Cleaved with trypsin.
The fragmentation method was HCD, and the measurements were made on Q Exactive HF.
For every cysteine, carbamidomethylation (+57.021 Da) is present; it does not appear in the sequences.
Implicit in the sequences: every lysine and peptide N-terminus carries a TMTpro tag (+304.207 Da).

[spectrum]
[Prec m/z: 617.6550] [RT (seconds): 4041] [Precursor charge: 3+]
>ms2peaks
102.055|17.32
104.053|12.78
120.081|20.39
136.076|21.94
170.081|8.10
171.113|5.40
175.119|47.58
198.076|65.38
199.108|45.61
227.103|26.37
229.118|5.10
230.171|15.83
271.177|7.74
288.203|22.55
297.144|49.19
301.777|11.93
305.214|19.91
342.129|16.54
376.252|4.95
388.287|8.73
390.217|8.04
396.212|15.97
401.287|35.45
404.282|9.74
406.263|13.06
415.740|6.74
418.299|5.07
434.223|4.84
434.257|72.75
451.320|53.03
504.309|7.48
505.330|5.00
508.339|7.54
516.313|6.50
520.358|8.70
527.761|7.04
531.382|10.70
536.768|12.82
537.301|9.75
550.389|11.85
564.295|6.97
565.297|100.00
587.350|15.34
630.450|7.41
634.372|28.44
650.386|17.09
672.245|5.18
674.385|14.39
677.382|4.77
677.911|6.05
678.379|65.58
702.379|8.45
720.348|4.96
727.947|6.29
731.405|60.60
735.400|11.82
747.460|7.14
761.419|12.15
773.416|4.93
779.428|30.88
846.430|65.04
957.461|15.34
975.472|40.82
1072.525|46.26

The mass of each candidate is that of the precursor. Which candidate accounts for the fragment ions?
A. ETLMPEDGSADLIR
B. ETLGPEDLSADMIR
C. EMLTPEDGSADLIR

Chosen: C (EMLTPEDGSADLIR). Matches among the b and y ions: 13 for A, 3 for B and 15 for C.

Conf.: almost certain
Explained peaks:
102.06  imm E
104.05  imm M
171.11  int. TP-CO
175.12  y1
199.11  int. TP
227.10  int. PE
229.12  int. DL
271.18  y2-NH3
288.20  y2
305.21  tag ion
342.13  int. PED
401.29  y3
406.26  a1
434.26  b1
516.31  y4
527.76  y10-H2O 2+
536.77  y10 2+
537.30  a2
565.30  b2
587.35  y5
650.39  a3
674.39  y6
678.38  b3
731.41  y7
761.42  b4-H2O
779.43  b4
846.43  y8
957.46  y9-H2O
975.47  y9
1072.53  y10